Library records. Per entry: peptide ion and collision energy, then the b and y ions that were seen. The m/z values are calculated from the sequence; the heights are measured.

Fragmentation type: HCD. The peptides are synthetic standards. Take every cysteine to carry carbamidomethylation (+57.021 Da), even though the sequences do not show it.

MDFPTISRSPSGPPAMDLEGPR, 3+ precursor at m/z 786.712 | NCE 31
```text
* 982.997:100 = y19++
* 247.075:44 = b2+
* 934.470:39 = y18++
* 985.477:31 = y9+
* 827.404:24 = y16++
* 541.769:21 = y10++
* 571.320:18 = y5+
* 883.946:18 = y17++
* 329.193:16 = y3+
* 1056.531:14 = y20++
* 686.347:10 = y6+
* 175.119:8 = y1+
* 394.143:8 = b3+
* 817.387:8 = y7+
* 1114.044:8 = y21++
* 783.888:6 = y15++
* 888.424:6 = y8+
* 1276.599:6 = b12+
* 1082.530:5 = y10+
* 272.172:4 = y2+
* 493.242:4 = y9++
* 1323.636:4 = y13+
* 1035.493:3 = b9+
* 1139.551:3 = y11+
* 1410.668:3 = y14+
* 458.236:2 = y4+
* 662.322:2 = y13++
* 1219.578:2 = b11+
```

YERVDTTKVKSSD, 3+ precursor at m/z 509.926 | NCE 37
```text
* 663.310:100 = b5+
* 535.272:63 = y5+
* 436.204:51 = y4+
* 134.045:36 = y1+
* 764.357:30 = b6+
* 221.077:28 = y2+
* 865.405:23 = b7+
* 449.214:20 = b3+
* 433.235:15 = y8++
* 546.788:15 = b9++
* 682.854:15 = y12++
* 332.158:13 = b5++
* 993.500:12 = b8+
* 293.113:10 = b2+
* 308.109:9 = y3+
* 332.187:9 = y6++
* 382.711:8 = y7++
* 618.333:7 = y11++
* 610.835:6 = b10++
* 654.351:6 = b11++
* 1092.568:5 = b9+
* 497.254:4 = b8++
* 697.867:4 = b12++
* 225.111:2 = b3++
* 268.140:1 = y5++
* 274.645:1 = b4++
```

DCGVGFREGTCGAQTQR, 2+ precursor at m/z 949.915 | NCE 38
```text
* 892.402:100 = y16++
* 175.119:31 = y1+
* 333.086:28 = b3+
* 978.442:27 = y9+
* 1107.485:16 = y10+
* 276.065:12 = b2+
* 660.342:10 = y6+
* 820.373:9 = y7+
* 404.225:8 = y3+
* 303.178:7 = y2+
* 921.421:7 = y8+
* 792.346:5 = b7+
* 812.386:5 = y15++
* 432.155:4 = b4+
* 489.176:4 = b5+
* 532.284:4 = y4+
* 603.321:3 = y5+
* 632.297:3 = y11++
* 734.341:3 = y13++
* 1296.510:3 = b12+
* 1495.605:3 = b14+
* 705.831:1 = y12++
* 1079.458:1 = b10+
```

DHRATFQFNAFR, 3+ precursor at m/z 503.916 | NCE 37
```text
* 654.336:100 = y5+
* 507.267:93 = y4+
* 175.119:48 = y1+
* 393.224:45 = y3+
* 581.279:40 = b5+
* 728.347:33 = b6+
* 291.143:28 = b5++
* 782.394:23 = y6+
* 253.093:22 = b2+
* 428.707:22 = b7++
* 322.187:20 = y2+
* 856.406:17 = b7+
* 364.677:16 = b6++
* 205.101:14 = b3++
* 480.231:13 = b4+
* 409.194:12 = b3+
* 240.619:11 = b4++
* 629.328:10 = y10++
* 929.463:4 = y7+
* 502.241:2 = b8++
* 1003.474:1 = b8+
* 1101.548:1 = y9+
```

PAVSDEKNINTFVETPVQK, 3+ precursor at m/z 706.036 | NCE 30
```text
* 169.097:100 = b2+
* 471.293:84 = y4+
* 800.451:77 = y7+
* 701.383:60 = y6+
* 974.505:47 = y17++
* 924.971:46 = y16++
* 268.166:44 = b3+
* 947.520:41 = y8+
* 572.340:40 = y5+
* 1010.023:29 = y18++
* 1048.567:29 = y9+
* 1162.610:27 = y10+
* 275.171:19 = y2+
* 147.113:18 = y1+
* 823.941:18 = y14++
* 658.828:15 = b12++
* 585.293:14 = b11++
* 727.362:13 = b7+
* 470.225:12 = b5+
* 841.405:12 = b8+
* 954.489:12 = b9+
* 355.198:11 = b4+
* 759.420:11 = y13++
* 823.407:11 = b15++
* 477.748:8 = b9++
* 599.267:8 = b6+
* 772.883:8 = b14++
* 534.770:7 = b10++
* 708.362:7 = b13++
* 881.455:7 = y15++
* 1068.532:7 = b10+
* 1389.737:6 = y12+
* 985.497:5 = b18++
* 1275.694:5 = y11+
* 421.206:4 = b8++
* 364.185:3 = b7++
```